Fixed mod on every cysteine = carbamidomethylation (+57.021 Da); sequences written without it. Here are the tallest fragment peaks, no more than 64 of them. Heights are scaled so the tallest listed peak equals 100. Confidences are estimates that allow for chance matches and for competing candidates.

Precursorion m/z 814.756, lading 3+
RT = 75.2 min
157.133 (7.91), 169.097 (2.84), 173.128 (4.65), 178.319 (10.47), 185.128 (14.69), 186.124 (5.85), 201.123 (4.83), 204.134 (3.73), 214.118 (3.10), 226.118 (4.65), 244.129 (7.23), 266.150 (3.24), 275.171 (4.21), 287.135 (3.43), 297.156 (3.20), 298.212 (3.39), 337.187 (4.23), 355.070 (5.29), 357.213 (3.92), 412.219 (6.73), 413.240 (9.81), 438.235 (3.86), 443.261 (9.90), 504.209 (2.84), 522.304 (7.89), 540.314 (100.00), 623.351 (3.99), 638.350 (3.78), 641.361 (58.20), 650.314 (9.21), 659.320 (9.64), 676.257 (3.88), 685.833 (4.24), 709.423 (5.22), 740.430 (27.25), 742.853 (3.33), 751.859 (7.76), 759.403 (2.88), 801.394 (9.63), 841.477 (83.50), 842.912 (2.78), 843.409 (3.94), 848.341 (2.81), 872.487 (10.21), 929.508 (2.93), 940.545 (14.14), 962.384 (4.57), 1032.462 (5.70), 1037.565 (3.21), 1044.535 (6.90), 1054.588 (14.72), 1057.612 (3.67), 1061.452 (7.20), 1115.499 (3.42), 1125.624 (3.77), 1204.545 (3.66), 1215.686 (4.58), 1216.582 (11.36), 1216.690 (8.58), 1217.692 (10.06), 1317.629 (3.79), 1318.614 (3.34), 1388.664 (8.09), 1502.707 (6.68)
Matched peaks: 204.134 is y2 +GK; 275.171 is y3 +A; 443.261 is y5 +PA; 540.314 is y6 +P; 641.361 is y7 +T; 740.430 is y8 +V; 841.477 is y9 +T; 940.545 is y10 +V; 1054.588 is y11 +N; 1125.624 is y12 +A; 185.128 is b2 +LA; 298.212 is b3 +L; 413.240 is b4 +D; 709.423 is b7 +KPA; 872.487 is b8 +Y; 929.508 is b9 +G; 1044.535 is b10 +D; 1216.582 is b12 +GD; 1317.629 is b13 +T; 659.320 is b13²⁺; 1388.664 is b14 +A; 1502.707 is b15 +N; 751.859 is b15²⁺; 801.394 is b16²⁺ +V; 186.124 is y2-H2O; 623.351 is y7-H2O; 1037.565 is y11-NH3; 650.314 is b13-H2O²⁺; 685.833 is b14-H2O²⁺; 742.853 is b15-H2O²⁺; 842.912 is b17-H2O²⁺; 843.409 is b17-NH3²⁺; 157.133 is a2; 169.097 is int. PA; 173.128 is int. VT-CO; 201.123 is int. VT; 214.118 is int. NV; 244.129 is int. DK; 266.150 is int. PPA; 287.135 is int. TAN; 297.156 is int. PAAG; 337.187 is int. PPAA; 357.213 is int. LDK; 412.219 is int. DKPA; 504.209 is int. PAYGD
Rank 1: LALDKPAYGDGDTANVTVTPPAAGK (0.99)
Modified residues: none; Elemental formula: C107H172N28O37; Intensity explained: 84%; Bonds covered: 18 of 24; Observed mass: 2441.246 Da

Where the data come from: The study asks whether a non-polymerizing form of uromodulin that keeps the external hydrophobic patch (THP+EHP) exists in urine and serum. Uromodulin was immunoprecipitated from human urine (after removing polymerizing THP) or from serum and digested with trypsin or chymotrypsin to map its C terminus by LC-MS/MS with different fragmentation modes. Conditions of this sample: organism: Homo sapiens; method: Orbitrap Fusion Lumos, trypsin digest, EThcD. Enzyme: trypsin. Note that fragmentation was by HCD.